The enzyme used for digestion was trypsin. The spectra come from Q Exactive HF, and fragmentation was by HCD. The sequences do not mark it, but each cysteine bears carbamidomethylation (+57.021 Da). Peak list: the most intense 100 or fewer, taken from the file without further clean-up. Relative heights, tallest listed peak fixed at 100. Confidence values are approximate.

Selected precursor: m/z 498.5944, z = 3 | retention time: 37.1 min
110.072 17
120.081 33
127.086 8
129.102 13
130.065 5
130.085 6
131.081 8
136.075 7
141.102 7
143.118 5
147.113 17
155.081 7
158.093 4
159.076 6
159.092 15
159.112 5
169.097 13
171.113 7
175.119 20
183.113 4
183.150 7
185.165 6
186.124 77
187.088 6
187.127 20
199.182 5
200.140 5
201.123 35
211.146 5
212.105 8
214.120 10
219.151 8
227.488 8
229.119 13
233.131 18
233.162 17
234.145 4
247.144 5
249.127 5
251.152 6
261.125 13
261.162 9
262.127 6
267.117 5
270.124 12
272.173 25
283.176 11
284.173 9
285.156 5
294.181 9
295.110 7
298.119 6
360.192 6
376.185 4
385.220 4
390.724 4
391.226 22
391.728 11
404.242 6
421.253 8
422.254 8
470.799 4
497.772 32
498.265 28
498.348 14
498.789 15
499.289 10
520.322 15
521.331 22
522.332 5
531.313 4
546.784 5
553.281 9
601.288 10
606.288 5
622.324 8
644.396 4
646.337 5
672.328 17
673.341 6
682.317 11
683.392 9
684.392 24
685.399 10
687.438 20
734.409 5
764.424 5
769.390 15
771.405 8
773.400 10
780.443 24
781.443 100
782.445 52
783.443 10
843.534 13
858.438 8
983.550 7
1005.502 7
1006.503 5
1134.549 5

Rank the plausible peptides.
IFVEFSVASETHK - very strong

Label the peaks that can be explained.
147.113 -> y1 | 284.173 -> y2 | 385.220 -> y3 | 601.288 -> y5 | 672.328 -> y6 | 771.405 -> y7 | 858.438 -> y8 | 1005.502 -> y9 | 1134.549 -> y10 | 261.162 -> b2 | 129.102 -> y1-H2O | 130.085 -> y1-NH3 | 249.127 -> y4-NH3(2+) | 682.317 -> y12-NH3(2+) | 233.162 -> a2 | 110.072 -> imm. H | 120.081 -> imm. F | 1006.503 -> y9 iso1

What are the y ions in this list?
y1, y2, y3, y5, y6, y7, y8, y9 and y10.

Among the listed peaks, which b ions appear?
b2.

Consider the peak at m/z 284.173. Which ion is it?
The peak at m/z 284.173 comes from y2, that is, the last 2 residues (HK), charge 1+.

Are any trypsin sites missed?
There are none.